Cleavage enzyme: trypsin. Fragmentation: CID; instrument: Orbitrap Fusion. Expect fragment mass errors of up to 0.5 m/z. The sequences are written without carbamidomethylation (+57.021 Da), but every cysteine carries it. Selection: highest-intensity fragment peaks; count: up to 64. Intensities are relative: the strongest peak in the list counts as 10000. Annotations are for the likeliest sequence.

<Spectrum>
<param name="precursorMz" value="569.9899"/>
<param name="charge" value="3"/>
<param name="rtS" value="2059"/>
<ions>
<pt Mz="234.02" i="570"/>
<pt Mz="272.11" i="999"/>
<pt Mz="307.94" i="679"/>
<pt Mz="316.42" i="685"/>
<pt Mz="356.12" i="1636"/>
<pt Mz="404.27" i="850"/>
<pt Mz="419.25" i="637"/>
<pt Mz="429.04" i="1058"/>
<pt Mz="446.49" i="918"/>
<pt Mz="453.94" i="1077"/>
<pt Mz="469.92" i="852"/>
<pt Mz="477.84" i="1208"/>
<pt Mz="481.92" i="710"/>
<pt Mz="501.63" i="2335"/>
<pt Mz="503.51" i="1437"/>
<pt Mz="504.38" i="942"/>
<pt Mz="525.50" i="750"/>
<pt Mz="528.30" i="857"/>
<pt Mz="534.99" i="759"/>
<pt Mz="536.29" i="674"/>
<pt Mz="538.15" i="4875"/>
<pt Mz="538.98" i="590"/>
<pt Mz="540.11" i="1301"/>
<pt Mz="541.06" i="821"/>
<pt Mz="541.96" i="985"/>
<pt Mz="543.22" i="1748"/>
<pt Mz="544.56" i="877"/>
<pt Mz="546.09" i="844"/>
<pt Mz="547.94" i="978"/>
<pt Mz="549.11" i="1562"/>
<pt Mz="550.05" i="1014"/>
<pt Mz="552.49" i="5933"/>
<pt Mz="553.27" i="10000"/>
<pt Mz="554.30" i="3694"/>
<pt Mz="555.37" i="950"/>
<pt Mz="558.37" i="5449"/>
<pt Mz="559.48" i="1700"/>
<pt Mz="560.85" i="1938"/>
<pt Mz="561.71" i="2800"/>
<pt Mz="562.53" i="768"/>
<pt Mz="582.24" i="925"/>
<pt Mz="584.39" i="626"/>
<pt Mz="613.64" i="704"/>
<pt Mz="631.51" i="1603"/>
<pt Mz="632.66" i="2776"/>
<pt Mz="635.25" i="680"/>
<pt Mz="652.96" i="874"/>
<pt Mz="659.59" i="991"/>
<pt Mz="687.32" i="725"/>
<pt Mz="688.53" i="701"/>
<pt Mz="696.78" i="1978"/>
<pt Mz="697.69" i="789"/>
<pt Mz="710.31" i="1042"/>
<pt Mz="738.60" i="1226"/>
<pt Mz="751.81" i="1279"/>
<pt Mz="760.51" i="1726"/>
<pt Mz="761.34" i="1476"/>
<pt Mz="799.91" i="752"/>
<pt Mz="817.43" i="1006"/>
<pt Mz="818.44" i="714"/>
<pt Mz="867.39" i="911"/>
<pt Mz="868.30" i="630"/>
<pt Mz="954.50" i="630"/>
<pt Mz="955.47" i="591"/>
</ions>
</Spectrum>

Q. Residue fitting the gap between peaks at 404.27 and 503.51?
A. Subtraction gives 99.24, which matches the residue mass of valine (V) (99.07).

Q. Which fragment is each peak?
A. 234.02 y(2), 404.27 y(4), 446.49 y(8)²⁺, 481.92 y(9)²⁺, 503.51 y(5), 525.50 y(10)²⁺, 558.37 b(5), 559.48 b(5) iso1, 631.51 y(6), 632.66 y(12)²⁺, 652.96 b(12)²⁺, 659.59 b(6), 696.78 y(13)²⁺, 760.51 y(7) or y(14)²⁺, 817.43 b(8)

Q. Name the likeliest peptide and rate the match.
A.
1. STQKITSAMEKVAVSK, 99%

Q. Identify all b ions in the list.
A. b5, b6, b8 and b12.

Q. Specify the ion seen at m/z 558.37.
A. The peak at m/z 558.37 comes from b(5), that is, the first 5 residues (STQKI), charge 1+.